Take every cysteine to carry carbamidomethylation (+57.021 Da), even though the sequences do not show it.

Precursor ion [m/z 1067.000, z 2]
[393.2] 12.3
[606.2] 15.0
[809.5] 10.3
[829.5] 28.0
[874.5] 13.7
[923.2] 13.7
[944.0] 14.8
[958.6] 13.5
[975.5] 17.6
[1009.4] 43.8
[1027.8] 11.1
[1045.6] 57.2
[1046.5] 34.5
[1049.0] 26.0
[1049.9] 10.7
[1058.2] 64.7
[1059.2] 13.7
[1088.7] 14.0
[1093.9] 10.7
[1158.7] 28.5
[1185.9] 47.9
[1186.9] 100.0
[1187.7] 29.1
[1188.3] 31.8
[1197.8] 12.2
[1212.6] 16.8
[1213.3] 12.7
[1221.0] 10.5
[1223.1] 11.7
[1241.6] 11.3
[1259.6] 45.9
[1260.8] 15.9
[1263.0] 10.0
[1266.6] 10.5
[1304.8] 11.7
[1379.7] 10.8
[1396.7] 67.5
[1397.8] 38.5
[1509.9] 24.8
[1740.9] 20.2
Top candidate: DMYTLLHTLSETYGDAFR, probability 99%
Modifications: none | Elemental formula: C95H141N23O31S | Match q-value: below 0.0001 | Neutral mass: 2131.985 Da | Order not shown by the fragments: Y3-L5, T12-D15, A16-R18
Explained peaks: y3 = 393.2, y7 = 829.5, y8 = 958.6, y9 = 1045.6, y10 = 1158.7, y11 = 1259.6, y12 = 1396.7, y13 = 1509.9, y16 2+ = 944.0, y17 2+ = 1009.4, b7 = 874.5, b8 = 975.5, b9 = 1088.7, b11 = 1304.8, b15 = 1740.9, y11-H2O = 1241.6, y12-NH3 = 1379.7, b5-H2O = 606.2, precursor-H2O 2+ = 1058.2, y9 isotope = 1046.5, y11 isotope = 1260.8, y12 isotope = 1397.8

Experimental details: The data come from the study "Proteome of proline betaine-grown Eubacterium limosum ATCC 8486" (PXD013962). Source species: Eubacterium limosum. Sample conditions: strain: ATCC 8486; material: cells; medium: defined medium with 50 mM proline betaine; treatment: growth substrate proline betaine. Proteins were subjected to digestion with trypsin. Source instrument: Orbitrap Fusion. Fragment masses are of low resolution, good to about 0.5 m/z.